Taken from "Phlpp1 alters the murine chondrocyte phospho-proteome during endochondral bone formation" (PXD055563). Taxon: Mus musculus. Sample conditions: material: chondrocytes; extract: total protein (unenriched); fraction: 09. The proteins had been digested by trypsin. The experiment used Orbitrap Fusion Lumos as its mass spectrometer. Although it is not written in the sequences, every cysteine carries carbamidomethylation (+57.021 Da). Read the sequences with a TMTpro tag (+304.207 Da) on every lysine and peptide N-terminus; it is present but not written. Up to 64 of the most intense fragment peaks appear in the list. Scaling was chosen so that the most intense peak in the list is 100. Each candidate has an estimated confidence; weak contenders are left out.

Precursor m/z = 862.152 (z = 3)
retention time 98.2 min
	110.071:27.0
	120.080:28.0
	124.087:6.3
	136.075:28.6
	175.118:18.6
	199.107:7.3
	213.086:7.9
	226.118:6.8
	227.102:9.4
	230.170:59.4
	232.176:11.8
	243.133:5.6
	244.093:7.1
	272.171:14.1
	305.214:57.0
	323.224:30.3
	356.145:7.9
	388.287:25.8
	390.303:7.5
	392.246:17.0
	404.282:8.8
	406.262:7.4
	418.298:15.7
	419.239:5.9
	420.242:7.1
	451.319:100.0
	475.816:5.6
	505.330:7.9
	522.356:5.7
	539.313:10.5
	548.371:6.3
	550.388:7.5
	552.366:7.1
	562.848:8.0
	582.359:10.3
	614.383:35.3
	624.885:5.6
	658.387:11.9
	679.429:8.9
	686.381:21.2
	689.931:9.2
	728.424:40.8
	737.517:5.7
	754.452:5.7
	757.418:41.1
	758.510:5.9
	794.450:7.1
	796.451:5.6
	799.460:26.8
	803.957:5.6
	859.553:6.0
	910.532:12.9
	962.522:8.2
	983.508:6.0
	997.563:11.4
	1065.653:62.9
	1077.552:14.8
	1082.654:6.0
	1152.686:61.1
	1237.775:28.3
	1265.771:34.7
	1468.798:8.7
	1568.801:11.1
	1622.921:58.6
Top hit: KNVDSILEDYANYK
Reliability: 99%
Explained intensity: 51%; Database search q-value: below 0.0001; Protein: Mortality factor 4-like protein 1 (Morf4l1, P60762); Location: 227-240; Organism: Mus musculus; Stretches of unproven order: N2-V3
Assignments:
	110.071:27.0 none
	120.080:28.0 none
	124.087:6.3 none
	136.075:28.6 immonium Y
	175.118:18.6 none
	199.107:7.3 none
	213.086:7.9 none
	226.118:6.8 none
	227.102:9.4 none
	230.170:59.4 none
	232.176:11.8 none
	243.133:5.6 int LE
	244.093:7.1 none
	272.171:14.1 none
	305.214:57.0 intact tag
	323.224:30.3 none
	356.145:7.9 none
	388.287:25.8 none
	390.303:7.5 none
	392.246:17.0 none
	404.282:8.8 none
	406.262:7.4 none
	418.298:15.7 none
	419.239:5.9 none
	420.242:7.1 none
	451.319:100.0 y_1
	475.816:5.6 b_3++
	505.330:7.9 none
	522.356:5.7 none
	539.313:10.5 none
	548.371:6.3 none
	550.388:7.5 none
	552.366:7.1 none
	562.848:8.0 none
	582.359:10.3 none
	614.383:35.3 y_2
	624.885:5.6 none
	658.387:11.9 none
	679.429:8.9 none
	686.381:21.2 none
	689.931:9.2 b_7++
	728.424:40.8 y_3
	737.517:5.7 b_1
	754.452:5.7 b_8++
	757.418:41.1 none
	758.510:5.9 none
	794.450:7.1 none
	796.451:5.6 none
	799.460:26.8 y_4
	803.957:5.6 none
	859.553:6.0 none
	910.532:12.9 none
	962.522:8.2 y_5
	983.508:6.0 none
	997.563:11.4 none
	1065.653:62.9 b_4
	1077.552:14.8 y_6
	1082.654:6.0 none
	1152.686:61.1 b_5
	1237.775:28.3 a_6
	1265.771:34.7 b_6
	1468.798:8.7 none
	1568.801:11.1 none
	1622.921:58.6 b_9